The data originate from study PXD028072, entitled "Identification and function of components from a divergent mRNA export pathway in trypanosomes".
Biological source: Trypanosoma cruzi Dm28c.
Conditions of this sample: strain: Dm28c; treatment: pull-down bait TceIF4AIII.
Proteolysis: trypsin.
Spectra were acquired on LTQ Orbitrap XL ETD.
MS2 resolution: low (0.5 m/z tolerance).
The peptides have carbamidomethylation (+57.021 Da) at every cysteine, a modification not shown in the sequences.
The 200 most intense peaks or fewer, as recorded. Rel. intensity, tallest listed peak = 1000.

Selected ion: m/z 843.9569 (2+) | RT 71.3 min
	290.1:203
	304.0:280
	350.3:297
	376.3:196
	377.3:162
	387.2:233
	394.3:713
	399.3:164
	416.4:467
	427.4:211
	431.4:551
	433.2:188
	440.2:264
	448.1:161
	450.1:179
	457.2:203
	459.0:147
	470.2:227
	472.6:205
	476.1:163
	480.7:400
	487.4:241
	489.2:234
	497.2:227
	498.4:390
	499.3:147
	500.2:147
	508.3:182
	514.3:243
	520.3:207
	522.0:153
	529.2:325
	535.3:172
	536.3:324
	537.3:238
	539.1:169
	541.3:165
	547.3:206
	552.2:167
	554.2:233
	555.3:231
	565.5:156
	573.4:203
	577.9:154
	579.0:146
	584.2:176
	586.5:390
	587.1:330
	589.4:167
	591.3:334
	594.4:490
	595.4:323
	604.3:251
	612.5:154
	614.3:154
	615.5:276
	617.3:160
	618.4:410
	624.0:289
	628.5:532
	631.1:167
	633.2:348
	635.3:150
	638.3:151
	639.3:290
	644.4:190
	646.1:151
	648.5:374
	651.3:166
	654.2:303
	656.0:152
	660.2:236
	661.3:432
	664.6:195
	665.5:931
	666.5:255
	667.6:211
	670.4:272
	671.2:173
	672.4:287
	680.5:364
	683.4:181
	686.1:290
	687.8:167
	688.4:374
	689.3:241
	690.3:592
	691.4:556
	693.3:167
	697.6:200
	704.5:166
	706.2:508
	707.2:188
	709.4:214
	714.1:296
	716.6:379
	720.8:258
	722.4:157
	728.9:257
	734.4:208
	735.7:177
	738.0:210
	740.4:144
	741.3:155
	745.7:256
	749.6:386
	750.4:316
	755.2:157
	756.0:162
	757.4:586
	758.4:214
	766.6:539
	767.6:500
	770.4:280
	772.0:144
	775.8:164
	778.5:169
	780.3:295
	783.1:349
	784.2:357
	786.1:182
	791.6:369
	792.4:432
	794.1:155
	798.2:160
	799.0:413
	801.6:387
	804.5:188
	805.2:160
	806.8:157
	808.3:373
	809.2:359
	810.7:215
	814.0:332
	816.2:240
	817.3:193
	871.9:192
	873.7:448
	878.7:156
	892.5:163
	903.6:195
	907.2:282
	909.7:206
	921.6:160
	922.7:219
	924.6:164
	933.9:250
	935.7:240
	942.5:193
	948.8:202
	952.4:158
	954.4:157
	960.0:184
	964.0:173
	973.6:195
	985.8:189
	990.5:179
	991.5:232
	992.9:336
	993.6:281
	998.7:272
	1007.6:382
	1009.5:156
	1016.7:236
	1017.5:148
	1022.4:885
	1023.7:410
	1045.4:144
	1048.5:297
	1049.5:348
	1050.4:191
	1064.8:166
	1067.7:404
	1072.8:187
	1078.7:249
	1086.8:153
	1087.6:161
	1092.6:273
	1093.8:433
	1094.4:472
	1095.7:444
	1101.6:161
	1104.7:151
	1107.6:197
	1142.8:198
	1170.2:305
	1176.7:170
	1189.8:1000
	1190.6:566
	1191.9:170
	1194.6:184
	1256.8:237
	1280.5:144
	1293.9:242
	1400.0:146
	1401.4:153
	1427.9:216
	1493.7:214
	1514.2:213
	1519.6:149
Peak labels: y4 = 431.4 | y5 +Y = 594.4 | y6 +A = 665.5 | y7 +I = 778.5 | y10 +AAA = 991.5 | y11 +T = 1092.6 | y12 +P = 1189.8 | b4 = 498.4 | b9 = 909.7 | b11 +IA = 1093.8 | b12 +Y = 1256.8 | b7-H2O = 749.6 | b4 iso1 = 499.3 | y6 iso1 = 666.5 | y12 iso1 = 1190.6
Sequence: (+27.99)-IINEPTAAAIAYGLNK, probability 0.85
PTMs: formylation on the N-terminus
Elemental formula: C76H123N19O24
Monoisotopic mass: 1685.8988 Da
Bond coverage: 7 of 15
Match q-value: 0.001
Protein match: Glucose-regulated protein 78 (TCDM_08367, V5BCB8)
Position in protein: 196-211
Residues whose order the peaks leave open: I1-E4, G13-K16